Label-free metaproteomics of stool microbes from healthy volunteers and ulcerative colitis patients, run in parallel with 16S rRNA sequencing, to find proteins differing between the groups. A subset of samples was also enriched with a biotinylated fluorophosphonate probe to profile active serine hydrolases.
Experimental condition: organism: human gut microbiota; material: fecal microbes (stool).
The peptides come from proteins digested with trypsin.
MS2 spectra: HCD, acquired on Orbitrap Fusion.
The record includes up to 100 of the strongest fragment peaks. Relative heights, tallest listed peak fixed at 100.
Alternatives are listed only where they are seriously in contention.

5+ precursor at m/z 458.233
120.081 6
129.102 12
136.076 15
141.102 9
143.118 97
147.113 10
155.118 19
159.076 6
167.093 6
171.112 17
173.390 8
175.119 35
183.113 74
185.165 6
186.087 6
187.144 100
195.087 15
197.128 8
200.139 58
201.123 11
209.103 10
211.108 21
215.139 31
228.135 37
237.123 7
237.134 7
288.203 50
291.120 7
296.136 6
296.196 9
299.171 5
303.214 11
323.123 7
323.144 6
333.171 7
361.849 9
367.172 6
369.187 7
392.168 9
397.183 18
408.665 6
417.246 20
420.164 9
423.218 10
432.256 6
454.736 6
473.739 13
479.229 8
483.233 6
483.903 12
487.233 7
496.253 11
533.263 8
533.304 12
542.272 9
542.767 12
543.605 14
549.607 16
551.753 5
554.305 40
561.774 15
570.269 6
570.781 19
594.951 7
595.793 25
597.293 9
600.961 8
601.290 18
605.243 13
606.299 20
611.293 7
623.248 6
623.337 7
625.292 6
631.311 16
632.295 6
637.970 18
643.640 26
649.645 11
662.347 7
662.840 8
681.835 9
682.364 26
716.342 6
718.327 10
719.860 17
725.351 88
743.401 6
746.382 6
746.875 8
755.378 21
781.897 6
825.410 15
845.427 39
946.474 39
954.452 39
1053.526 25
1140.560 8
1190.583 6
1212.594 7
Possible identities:
* LNLEGNHANLAGHTYQHEIR (99%)
Mods: none
Backbone bonds with an ion: 17 of 19
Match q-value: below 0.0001
Precursor neutral mass: 2286.129 Da
Matched peaks: 136.076 = Y immonium, 167.093 = int GH-CO, 175.119 = y1, 186.087 = int AN, 195.087 = int GH, 200.139 = a2, 209.103 = int HA, 211.108 = b2-NH3, 228.135 = b2, 288.203 = y2, 296.136 = int GHT, 299.171 = int ANL, 323.144 = int NHA, 333.171 = y5-NH3^2+, 361.849 = y8^3+, 367.172 = int AGHT, 417.246 = y3, 423.218 = y6^2+, 473.739 = y7^2+, 533.263 = y8-H2O^2+, 542.272 = y8^2+, 549.607 = y14^3+, 554.305 = y4, 561.774 = y9-H2O^2+, 570.781 = y9^2+, 597.293 = y10-H2O^2+, 606.299 = y10^2+, 649.645 = y17^3+, 662.840 = y11^2+, 682.364 = y5, 719.860 = y12^2+, 725.351 = y19^3+, 746.382 = y13-H2O^2+, 746.875 = y13-NH3^2+, 755.378 = y13^2+, 845.427 = y6, 946.474 = y7, 1140.560 = y9